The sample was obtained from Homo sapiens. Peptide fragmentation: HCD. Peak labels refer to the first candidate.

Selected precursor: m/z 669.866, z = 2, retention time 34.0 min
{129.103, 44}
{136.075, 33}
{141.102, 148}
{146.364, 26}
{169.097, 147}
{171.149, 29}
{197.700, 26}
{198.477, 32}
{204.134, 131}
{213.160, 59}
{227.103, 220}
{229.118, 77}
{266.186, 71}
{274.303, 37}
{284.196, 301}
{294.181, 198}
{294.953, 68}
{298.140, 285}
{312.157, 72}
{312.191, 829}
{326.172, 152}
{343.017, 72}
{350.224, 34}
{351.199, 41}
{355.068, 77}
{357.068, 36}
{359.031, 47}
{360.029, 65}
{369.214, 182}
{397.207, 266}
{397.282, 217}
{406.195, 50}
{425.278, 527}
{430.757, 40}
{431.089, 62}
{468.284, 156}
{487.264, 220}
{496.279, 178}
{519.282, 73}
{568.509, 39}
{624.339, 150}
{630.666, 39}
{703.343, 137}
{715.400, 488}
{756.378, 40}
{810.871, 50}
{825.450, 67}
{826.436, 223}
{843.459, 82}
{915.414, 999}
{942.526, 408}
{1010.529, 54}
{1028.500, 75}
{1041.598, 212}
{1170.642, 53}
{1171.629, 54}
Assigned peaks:
y2: 204.134
y4: 406.195
y5: 519.282
y7: 715.400
y8: 843.459
y9: 942.526
y10: 1041.598
y11: 1170.642
b2: 169.097
b3: 298.140
b4: 397.207
b5: 496.279
b6: 624.339
y1-18: 129.103
y8-18: 825.450
y8-17: 826.436
a2: 141.102
a4: 369.214
a5: 468.284
PEV internal: 326.172
Possible peptides:
  APEVVQPVLSDGK [0.99]
Mods: none
Molecular formula: C59H99N15O20
Backbone bonds with an ion: 8 of 12
From protein: Protocadherin-12 (PCDH12, Q9NPG4)
Protein positions: 562-574
Order not fixed by the main ion series: A1-P2, P7-V8, S10-D11, G12-K13